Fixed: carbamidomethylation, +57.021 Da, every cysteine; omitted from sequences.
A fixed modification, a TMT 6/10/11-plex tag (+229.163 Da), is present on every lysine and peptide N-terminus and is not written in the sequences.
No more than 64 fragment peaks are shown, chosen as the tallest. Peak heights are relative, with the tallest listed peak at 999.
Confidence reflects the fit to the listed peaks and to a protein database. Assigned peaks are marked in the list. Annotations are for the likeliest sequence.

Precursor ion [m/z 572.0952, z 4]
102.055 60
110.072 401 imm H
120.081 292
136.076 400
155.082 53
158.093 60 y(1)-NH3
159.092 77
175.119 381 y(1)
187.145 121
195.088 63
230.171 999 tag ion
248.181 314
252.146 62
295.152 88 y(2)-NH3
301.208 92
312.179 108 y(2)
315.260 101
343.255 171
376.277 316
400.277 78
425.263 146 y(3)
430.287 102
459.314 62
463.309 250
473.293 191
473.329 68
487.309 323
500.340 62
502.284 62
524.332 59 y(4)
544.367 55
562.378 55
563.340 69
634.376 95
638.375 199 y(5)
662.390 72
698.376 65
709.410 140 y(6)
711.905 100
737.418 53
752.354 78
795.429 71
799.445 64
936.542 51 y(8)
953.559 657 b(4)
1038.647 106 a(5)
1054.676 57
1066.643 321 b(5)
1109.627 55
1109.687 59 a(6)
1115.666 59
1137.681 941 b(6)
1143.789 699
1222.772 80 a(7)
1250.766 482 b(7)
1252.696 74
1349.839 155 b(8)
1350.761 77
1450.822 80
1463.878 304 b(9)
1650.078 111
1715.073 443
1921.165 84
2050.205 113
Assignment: HNKDIALVNLANVLHR (0.99)
Modified residues: only the fixed ones | Elemental formula: C96[13C]8H175N29[15N]2O26 | Error: -0.7 ppm | Intensity explained: 49% | Bonds covered: 12 of 15 | From protein: Tetratricopeptide repeat protein 17 (TTC17, Q96AE7) | Location: 259-274 | Organism: Homo sapiens | Precursor neutral mass: 2284.352 Da

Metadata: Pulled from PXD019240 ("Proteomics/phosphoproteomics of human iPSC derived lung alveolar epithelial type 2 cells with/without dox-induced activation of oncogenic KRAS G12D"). The sample was sourced from Homo sapiens. The sample: strain: iPSC line with NKX2-1 GFP and SFTPC tdTomato reporters; material: iPSC-derived alveolar epithelial type 2 cells; genotype: doxycycline-inducible KRAS G12D in AAVS1; extract: whole proteome; tmt mix: doxycycline vs vehicle. Peptides were generated by digestion with trypsin. MS/MS acquired on Q Exactive HF-X. The peak lists were processed by MaxQuant, which moves fragments of known charge to their 1+ m/z.